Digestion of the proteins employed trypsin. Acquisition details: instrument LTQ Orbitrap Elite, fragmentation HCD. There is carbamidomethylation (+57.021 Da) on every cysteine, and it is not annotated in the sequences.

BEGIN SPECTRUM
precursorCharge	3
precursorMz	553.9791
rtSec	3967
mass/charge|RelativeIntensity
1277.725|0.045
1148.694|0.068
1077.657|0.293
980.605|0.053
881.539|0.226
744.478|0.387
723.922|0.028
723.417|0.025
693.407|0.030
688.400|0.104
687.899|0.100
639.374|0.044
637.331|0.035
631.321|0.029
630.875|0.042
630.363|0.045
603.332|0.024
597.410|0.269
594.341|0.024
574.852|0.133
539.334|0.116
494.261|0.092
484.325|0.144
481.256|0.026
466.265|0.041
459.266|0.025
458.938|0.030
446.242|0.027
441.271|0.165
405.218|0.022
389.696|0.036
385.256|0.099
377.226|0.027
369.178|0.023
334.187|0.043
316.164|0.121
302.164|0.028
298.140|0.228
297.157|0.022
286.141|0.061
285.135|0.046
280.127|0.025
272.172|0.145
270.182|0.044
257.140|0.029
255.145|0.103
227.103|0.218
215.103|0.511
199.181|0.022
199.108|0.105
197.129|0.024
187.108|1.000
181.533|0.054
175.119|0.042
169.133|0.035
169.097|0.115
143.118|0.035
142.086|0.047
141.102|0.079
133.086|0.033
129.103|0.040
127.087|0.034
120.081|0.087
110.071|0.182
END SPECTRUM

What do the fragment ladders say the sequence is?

In neutral form, the 3+ precursor at m/z 553.9791 has a mass of 1658.915 Da.

y series, reading in from the C-terminus, initial value water plus a proton (19.018):
y1 175.119: +156.101 = R
y2 272.172: +97.053 = P
y3 385.256: +113.084 = L/I
y4 484.325: +99.069 = V
y5 597.410: +113.085 = L/I
y6 744.478: +147.068 = F
y7 881.539: +137.061 = H
y8 980.605: +99.066 = V
y9 1077.657: +97.052 = P
y10 1148.694: +71.037 = A
Remainder from the last y ion to MH+: 511.23 = an unassigned stretch

b ions: N-terminus first, starting mass one proton (1.007):
b2 215.103: +214.096 = a gap that fits D + V (order open)
b3 286.141: +71.038 = A

Between the cleavages of b 286.141 and y 1148.694, by the precursor mass: 226.10 = a gap that fits E + P (order open)

What the steps support is [214.096 Da]A[226.10 Da]APVHFLVLPR; they leave the rest open. Each L may be isoleucine.

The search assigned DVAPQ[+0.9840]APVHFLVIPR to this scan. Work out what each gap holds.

DV accounts for the 214.096 gap (calc. 214.095).
PQ[+0.9840] accounts for the 226.10 gap (calc. 226.095).
The whole peptide comes to 1658.914 Da, against 1658.915 measured.

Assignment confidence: confident
Peak assignments:
- 110.071: imm H
- 120.081: imm F
- 141.102: int. AP-CO
- 169.097: int. AP
- 169.133: int. PV-CO
- 175.119: y(1)
- 187.108: a(2)
- 197.129: int. PV
- 199.108: int. PQ[+0.9840]-CO
- 215.103: b(2)
- 227.103: int. PQ[+0.9840]
- 255.145: y(2)-NH3
- 257.140: int. HF-CO
- 272.172: y(2)
- 285.135: int. HF
- 286.141: b(3)
- 298.140: int. APQ[+0.9840]
- 334.187: int. PVH
- 369.178: int. APQ[+0.9840]A
- 385.256: y(3)
- 441.271: y(7) 2+
- 458.938: y(12) 3+
- 481.256: int. PVHF
- 484.325: y(4)
- 494.261: int. PQ[+0.9840]APV
- 539.334: y(9) 2+
- 574.852: y(10) 2+
- 594.341: int. PVHFL
- 597.410: y(5)
- 631.321: int. PQ[+0.9840]APVH
- 639.374: y(11) 2+
- 687.899: y(12) 2+
- 688.400: y(12) 2+ isotope
- 693.407: int. PVHFLV
- 723.417: y(13) 2+
- 723.922: y(13) 2+ isotope
- 744.478: y(6)
- 881.539: y(7)
- 980.605: y(8)
- 1077.657: y(9)
- 1148.694: y(10)